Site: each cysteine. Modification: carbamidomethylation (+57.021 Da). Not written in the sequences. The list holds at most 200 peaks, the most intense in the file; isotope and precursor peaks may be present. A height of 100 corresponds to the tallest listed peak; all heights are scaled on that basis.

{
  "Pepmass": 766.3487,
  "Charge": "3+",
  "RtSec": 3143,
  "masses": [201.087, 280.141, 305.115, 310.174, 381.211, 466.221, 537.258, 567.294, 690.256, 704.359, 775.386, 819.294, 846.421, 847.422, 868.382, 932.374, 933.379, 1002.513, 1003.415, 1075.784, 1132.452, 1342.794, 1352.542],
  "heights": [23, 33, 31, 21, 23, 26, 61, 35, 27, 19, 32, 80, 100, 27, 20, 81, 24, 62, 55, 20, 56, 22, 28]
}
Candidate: [+27.9949]-TFEM[+15.9949]HEIAEYGVAAHWAYK (65%) / T[+27.9949]FEM[+15.9949]HEIAEYGVAAHWAYK (20%)
From protein: GTP pyrophosphokinase (relA, O54408)
Position in protein: 329-347
Organism: Bacillus subtilis
Measured neutral mass: 2296.024 Da
Fragment annotation (first sequence): 310.174 y(2), 381.211 y(3), 567.294 y(4), 775.386 y(6), 846.421 y(7), 1002.513 y(9), 690.256 b(5), 819.294 b(6), 932.374 b(7), 1003.415 b(8), 1132.452 b(9), 1352.542 b(11), 868.382 b(7)-64, 201.087 int(AE), 280.141 int(AAH), 466.221 int(AAHW), 847.422 y(7) iso1, 933.379 b(7) iso1

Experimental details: The sample was taken from Bacillus subtilis subsp. subtilis str. 168. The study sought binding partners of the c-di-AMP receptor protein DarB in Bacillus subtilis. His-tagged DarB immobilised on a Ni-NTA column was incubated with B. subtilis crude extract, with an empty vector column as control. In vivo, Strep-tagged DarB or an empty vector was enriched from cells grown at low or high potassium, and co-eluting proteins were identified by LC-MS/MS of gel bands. The sample: strain: 168; material: affinity pull-down eluate; extract: SDS-PAGE gel band, in-gel trypsin digest. The protease used was trypsin. Acquired with HCD fragmentation.